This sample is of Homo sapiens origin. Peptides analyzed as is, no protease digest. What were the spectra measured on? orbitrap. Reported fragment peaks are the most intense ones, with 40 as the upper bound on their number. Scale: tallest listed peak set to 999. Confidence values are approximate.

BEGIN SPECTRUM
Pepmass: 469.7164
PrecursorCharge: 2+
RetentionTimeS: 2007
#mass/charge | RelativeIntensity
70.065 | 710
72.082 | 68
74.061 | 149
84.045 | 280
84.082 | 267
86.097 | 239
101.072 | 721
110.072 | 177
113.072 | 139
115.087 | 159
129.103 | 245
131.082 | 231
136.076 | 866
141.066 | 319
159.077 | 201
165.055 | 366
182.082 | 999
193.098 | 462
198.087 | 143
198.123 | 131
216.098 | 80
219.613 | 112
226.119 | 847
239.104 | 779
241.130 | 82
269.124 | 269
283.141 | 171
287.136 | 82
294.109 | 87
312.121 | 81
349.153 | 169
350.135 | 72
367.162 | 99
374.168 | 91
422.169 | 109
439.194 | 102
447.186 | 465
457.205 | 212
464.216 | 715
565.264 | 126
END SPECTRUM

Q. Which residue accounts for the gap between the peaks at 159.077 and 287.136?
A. gap=128.059; residue=glutamine (Q); residue mass=128.059

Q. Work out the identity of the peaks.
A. 182.082: y1 | 239.104: y2 | 367.162: y3 | 464.216: y4 | 565.264: y5 | 159.077: b2 | 287.136: b3 | 374.168: b4 | 349.153: y3-H2O | 350.135: y3-NH3 | 447.186: y4-NH3 | 141.066: b2-H2O | 269.124: b3-H2O | 457.205: b5-H2O | 131.082: a2 | 198.087: internal-QS-H2O | 198.123: internal-PQ-CO | 216.098: internal-QS | 226.119: internal-PQ | 283.141: internal-PQG | 70.065: P immonium | 74.061: T immonium | 84.045: Q-NH3 immonium | 101.072: Q immonium | 136.076: Y immonium

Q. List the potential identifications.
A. GTQSTPQGY (prob. 0.99)

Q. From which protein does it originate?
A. RNA-binding protein FUS (FUS, P35637), residues 67 to 75.

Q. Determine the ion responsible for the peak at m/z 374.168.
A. The peak at m/z 374.168 comes from b4, that is, the first 4 residues (GTQS), charge 1+.

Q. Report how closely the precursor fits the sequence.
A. The theoretical m/z is 469.7143, which gives an error of +4.4 ppm.

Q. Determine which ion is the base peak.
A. m/z 182.082, ion y1, the last residue (Y), charge 1+.